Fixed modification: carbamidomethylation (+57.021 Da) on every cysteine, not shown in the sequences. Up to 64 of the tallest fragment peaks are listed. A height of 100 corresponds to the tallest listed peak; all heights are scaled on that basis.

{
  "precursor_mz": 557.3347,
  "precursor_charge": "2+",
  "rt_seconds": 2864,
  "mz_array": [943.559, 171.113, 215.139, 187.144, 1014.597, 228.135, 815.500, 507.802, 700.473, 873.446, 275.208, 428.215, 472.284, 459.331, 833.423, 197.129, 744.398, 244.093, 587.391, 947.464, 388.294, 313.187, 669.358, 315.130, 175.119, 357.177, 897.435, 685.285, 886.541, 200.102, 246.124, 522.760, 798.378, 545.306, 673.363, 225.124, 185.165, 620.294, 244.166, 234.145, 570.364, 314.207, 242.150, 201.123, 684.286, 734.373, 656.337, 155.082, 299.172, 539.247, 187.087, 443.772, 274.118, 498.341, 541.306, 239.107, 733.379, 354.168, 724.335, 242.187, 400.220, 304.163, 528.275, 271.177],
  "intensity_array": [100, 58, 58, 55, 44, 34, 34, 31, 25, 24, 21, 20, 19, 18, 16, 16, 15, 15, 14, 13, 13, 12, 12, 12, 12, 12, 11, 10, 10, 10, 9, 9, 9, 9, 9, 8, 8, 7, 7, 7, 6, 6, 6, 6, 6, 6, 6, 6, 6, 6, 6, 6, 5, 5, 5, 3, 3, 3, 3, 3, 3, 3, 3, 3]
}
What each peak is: y2 275.208 | y3 388.294 | y4 459.331 | y5 587.391 | y6 700.473 | y7 815.500 | y8 886.541 | y8++ 443.772 | y9 943.559 | y9++ 472.284 | y10 1014.597 | y10++ 507.802 | b2 171.113 | b3 228.135 | b4 299.172 | y5-NH3 570.364 | a4 271.177 | int. QA 200.102 | int. LQ 242.150 | int. LK 242.187 | int. GAD 244.093 | int. LQA 313.187 | int. AGAD 315.130 | int. DLQ 357.177 | int. ADLQ 428.215
ID: VAGADLQALKK, 99%
PTMs: none
Chemical formula: C49H88N14O15
Calculated monoisotopic mass: 1112.6554 Da
Matched intensity: 56%
Backbone bonds with an ion: 9 of 10
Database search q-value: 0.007
Observed mass: 1112.655 Da
Specificity: one end was not made by the enzyme
Order not shown by the fragments: none

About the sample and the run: Digestion was done with trypsin. MS instrument: Q Exactive.